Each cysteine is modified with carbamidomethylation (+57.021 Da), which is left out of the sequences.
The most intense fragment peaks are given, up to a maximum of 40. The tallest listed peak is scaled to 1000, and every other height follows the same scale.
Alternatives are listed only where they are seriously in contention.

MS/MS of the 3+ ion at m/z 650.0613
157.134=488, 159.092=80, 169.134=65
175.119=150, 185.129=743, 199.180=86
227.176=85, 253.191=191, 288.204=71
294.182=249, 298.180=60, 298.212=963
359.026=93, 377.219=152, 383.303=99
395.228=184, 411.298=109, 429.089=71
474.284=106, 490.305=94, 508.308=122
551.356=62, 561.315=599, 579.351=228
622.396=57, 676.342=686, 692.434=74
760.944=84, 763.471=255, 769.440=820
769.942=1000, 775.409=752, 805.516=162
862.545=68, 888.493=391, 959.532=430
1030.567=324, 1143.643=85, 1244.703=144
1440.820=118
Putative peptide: ALLLPPVTLAALVDSWLR
Assignment confidence: confident, 99%
Alternatives: n/a
Theoretical neutral mass: 1947.1557 Da
Precursor mass error: +3.3 ppm
Explained intensity: 86%
Protein: Nicotinate-nucleotide pyrophosphorylase [carboxylating] (QPRT, Q15274)
Observed mass: 1947.162 Da
Stretches of unproven order: A1-L2, P6-V7
Interpreted peaks:
- 157.134: a2+
- 159.092: Imm-W
- 175.119: y1+
- 185.129: b2+
- 199.180: int LL-CO
- 227.176: int LL
- 288.204: y2+
- 294.182: int PPV
- 298.212: b3+
- 383.303: a4+
- 395.228: int PPVT
- 411.298: b4+
- 474.284: y3+
- 561.315: y4+
- 579.351: int PPVTLA
- 676.342: y5+
- 769.440: y14++
- 769.942: y14++ 13C
- 775.409: y6+
- 805.516: b8+
- 888.493: y7+
- 959.532: y8+
- 1030.567: y9+
- 1143.643: y10+
- 1244.703: y11+
- 1440.820: y13+

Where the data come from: Origin (species): Homo sapiens. For these spectra the fragmentation method was HCD.